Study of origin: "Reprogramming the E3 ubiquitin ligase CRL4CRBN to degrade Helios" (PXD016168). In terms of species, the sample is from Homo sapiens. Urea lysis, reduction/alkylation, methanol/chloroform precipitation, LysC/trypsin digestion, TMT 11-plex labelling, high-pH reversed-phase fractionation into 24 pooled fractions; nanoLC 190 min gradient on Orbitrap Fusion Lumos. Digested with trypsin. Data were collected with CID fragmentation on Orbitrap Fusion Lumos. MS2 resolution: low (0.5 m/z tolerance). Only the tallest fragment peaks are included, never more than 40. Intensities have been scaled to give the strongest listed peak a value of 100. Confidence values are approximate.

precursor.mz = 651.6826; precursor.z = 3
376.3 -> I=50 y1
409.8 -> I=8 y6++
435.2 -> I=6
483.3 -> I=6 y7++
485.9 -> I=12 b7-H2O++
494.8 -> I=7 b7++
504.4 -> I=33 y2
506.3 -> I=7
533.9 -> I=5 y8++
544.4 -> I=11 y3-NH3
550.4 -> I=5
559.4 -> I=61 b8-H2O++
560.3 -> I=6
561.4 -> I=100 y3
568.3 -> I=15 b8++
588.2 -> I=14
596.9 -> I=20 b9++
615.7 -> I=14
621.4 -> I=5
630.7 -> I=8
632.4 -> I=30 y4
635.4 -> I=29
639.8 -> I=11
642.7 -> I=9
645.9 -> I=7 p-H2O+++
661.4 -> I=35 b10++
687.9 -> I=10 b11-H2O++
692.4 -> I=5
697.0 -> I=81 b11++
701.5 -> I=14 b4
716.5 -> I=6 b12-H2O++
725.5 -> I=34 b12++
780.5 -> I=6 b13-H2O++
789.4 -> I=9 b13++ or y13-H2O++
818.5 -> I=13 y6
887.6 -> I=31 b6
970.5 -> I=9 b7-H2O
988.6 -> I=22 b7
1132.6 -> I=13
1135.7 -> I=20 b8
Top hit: (tmt)-QTELGETFGEAGQK(tmt), very strong
Mods: a TMT 6/10/11-plex tag on the N-terminus and a TMT 6/10/11-plex tag on K14; Chemical formula: C79[13C]8H139N19[15N]2O29; Calculated monoisotopic mass: 1952.0257 Da; Precursor error: +0.2 ppm; Share of listed intensity explained: 83%; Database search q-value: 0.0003; Precursor neutral mass: 1952.026 Da; Order taken from the database: Q1-L4, G5-E6